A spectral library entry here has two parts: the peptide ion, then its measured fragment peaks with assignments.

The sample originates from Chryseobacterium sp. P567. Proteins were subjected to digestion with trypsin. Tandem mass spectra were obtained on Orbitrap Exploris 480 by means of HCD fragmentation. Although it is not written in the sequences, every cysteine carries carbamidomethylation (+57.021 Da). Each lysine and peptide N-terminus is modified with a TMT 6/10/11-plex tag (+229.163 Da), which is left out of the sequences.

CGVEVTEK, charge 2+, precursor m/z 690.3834
110.064  1, 110.071  2, 135.739  2, 135.850  5, 135.961  2, 173.149  3, 175.156  5, 176.159  5
186.153  2, 188.159  7, 202.078  14, 230.170  68 = intact tag, 248.180  1, 286.139  1 = int(GVE), 313.244  1, 317.202  1
362.206  14 = a1, 376.276  32 = y1, 390.201  27 = b1, 419.228  2 = a2, 447.222  15 = b2, 473.329  3, 487.308  1 = y2-H2O, 505.319  14 = y2
518.296  14 = a3, 546.290  24 = b3, 606.366  30 = y3, 611.820  1, 644.878  5, 647.338  5 = a4, 658.412  3, 667.382  3
668.370  9, 675.333  43 = b4, 681.379  14 = precursor-H2O++, 681.834  2, 705.433  22 = y4, 746.404  5 = a5, 774.401  27 = b5, 816.464  3 = y5-H2O
831.427  2, 833.441  2, 834.475  23 = y5, 847.451  1 = a6, 857.438  2 = b6-H2O, 875.447  14 = b6, 933.543  5 = y6, 972.557  2 = y7-H2O
976.495  3 = a7, 986.477  3 = b7-H2O, 990.566  29 = y7, 1004.490  17 = b7, 1021.508  2, 1022.503  10, 1065.509  1, 1131.623  1
1133.570  2, 1150.596  23, 1178.602  2, 1203.623  2, 1204.620  8, 1207.625  3, 1221.633  37, 1222.634  100
How sure: 0.99

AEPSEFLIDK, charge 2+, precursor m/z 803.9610
110.071  11, 120.081  9 = immonium F, 136.076  9, 173.149  5, 175.119  6, 175.156  4, 176.159  6, 188.159  6
202.078  31, 230.170  100 = intact tag, 248.181  16, 273.212  12 = a1, 301.207  24 = b1, 313.243  4, 315.259  3, 329.238  4
343.254  4, 344.213  5, 376.276  87 = y1, 402.255  22 = a2, 430.250  56 = b2, 461.202  4 = int(PSEF), 472.270  4, 491.302  19 = y2
515.339  3, 570.378  4, 604.387  13 = y3, 614.332  3 = b4, 627.331  5, 646.840  8, 701.374  4, 715.380  5 = a5
717.472  6 = y4, 720.357  4, 723.339  3, 735.423  16, 743.375  13 = b5, 760.882  4, 786.458  11, 795.455  9
852.382  4, 862.446  3 = a6, 863.448  3 = a6 iso1, 864.537  8 = y5, 865.544  8 = y5 iso1, 890.443  9 = b6, 891.447  12, 1003.527  9 = b7
1004.532  15, 1081.613  5, 1116.610  4 = b8, 1117.618  10, 1119.579  3, 1127.599  4, 1177.667  14 = y8, 1178.669  35
1231.641  11 = b9, 1232.641  23, 1250.651  4, 1307.708  7, 1378.745  6, 1432.764  5, 1449.786  19, 1450.786  31
How sure: 0.99

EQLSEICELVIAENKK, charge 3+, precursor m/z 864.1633
120.081  8, 133.043  24 = immonium C(cam), 136.076  12, 173.149  9, 175.156  7, 199.071  11, 202.078  12, 230.170  100 = intact tag
248.181  9, 290.080  26 = int(CE), 331.217  10 = a1, 359.213  37 = b1, 376.275  40 = y1, 399.713  10, 403.164  16 = int(EIC), 424.292  26 = y3++
465.260  26, 487.271  34 = b2, 488.813  14 = y4++, 499.771  20, 524.331  32 = y5++, 545.276  12, 564.293  12, 572.360  12 = a3
580.873  34 = y6++, 600.355  35 = b3, 609.797  12, 630.408  18 = y7++, 666.337  8, 686.950  16 = y8++, 687.387  23 = b4, 733.532  14 = y2
788.433  9 = a5, 793.429  9, 816.429  92 = b5, 831.483  13 = y10++, 847.575  31 = y3, 858.157  15 = precursor-H2O+++, 858.489  38 = precursor-NH3+++, 888.026  11 = y11++
893.541  7, 929.513  69 = b6, 976.618  43 = y4, 996.065  14 = y13++, 998.532  9, 1047.655  91 = y5, 1052.606  8 = y14++, 1089.543  17 = b7
1108.111  12 = b15++, 1116.632  7 = y15++, 1117.128  16 = y15++ iso1, 1160.739  72 = y6, 1181.159  13, 1208.667  17, 1216.671  13, 1217.177  54
1217.678  97, 1218.575  24 = b8, 1259.808  26 = y7, 1331.670  33 = b9, 1372.892  10 = y8, 1430.740  22 = b10, 1543.822  9 = b11, 1661.965  8 = y10
How sure: 0.99

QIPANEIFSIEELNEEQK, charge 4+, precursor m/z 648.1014
120.081  36 = immonium F, 136.076  4, 173.128  15 = int(SI-CO), 197.128  4, 201.123  9 = int(SI), 202.078  11, 207.113  5 = int(FS-CO), 215.139  8 = int(EI-CO)
216.098  5 = int(NE-CO), 217.097  4 = int(FS-H2O), 226.082  12 = int(NE-H2O), 228.134  5 = int(LN), 230.170  19 = intact tag, 231.097  5 = int(EE-CO), 235.108  7 = int(FS), 241.082  8 = int(EE-H2O)
243.134  10 = int(EI), 244.093  22 = int(NE), 244.157  4 = y2-NH3++, 259.092  17 = int(EE), 283.140  14 = int(PAN), 284.687  9, 299.674  5, 312.155  4
330.185  10, 348.192  4 = int(IFS), 357.177  6 = int(NEI), 358.229  27 = b1, 372.176  11 = int(IEE), 376.276  62 = y1, 377.227  6, 395.156  5
412.183  11 = int(PANE), 433.235  5, 441.197  6, 441.748  39, 443.318  9 = a2, 459.208  6 = int(SIEE), 471.313  100 = b2, 475.780  4
477.234  4 = int(EIFS), 480.245  4, 487.307  17 = y2-NH3, 498.291  6, 504.334  62 = y2, 606.277  4, 611.409  4 = a4, 615.368  7 = y3-H2O
633.377  40 = y3, 639.402  37 = b4, 744.409  7 = y4-H2O, 753.445  36 = b5, 762.419  23 = y4, 854.494  9 = a6, 859.437  9 = y5-NH3, 876.461  27 = y5
882.487  84 = b6, 972.521  4 = y6-NH3, 989.546  11 = y6, 995.572  20 = b7, 1118.589  8 = y7, 1211.662  7 = b9-H2O, 1229.652  4, 1247.631  6 = y8
How sure: 0.99